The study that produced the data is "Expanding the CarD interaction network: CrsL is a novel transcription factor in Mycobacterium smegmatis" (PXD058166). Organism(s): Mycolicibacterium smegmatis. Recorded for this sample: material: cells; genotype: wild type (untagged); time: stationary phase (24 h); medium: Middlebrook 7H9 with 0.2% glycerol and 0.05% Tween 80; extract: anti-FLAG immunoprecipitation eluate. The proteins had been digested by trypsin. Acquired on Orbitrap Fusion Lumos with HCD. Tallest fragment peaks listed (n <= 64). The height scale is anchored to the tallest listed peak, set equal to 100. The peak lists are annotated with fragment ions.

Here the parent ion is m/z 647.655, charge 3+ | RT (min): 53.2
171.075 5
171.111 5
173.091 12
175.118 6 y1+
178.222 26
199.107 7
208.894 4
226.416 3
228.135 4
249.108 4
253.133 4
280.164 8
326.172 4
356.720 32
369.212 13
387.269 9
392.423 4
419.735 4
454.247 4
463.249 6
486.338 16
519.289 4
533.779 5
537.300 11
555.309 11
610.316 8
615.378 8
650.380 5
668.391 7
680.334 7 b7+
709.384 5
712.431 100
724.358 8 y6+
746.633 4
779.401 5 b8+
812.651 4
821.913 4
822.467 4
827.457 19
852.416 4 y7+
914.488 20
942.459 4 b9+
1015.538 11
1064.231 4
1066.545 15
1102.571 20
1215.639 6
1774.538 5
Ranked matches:
#1 SVAHDVAVYFQDSYLAR, good, 90%
Modifications: none
Calculated monoisotopic mass: 1939.9428 Da
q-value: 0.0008
From protein: Metal-dependent hydrolase (MSMEI_3588, I7GA74)
Protein positions: 189-205
Organism: Mycolicibacterium smegmatis
Residues the ladder does not order: S1-A7, D12-A16
Probably co-isolated: TAPTVASVLSTSDPEVIVR, 3+, precursor 648.02. Ions: b2+ = 173.091; y3+ = 387.269; y4+ = 486.338; y5+ = 615.378; y6+ = 712.431; y7+ = 827.457; y8+ = 914.488; y9+ = 1015.538; y10+ = 1102.571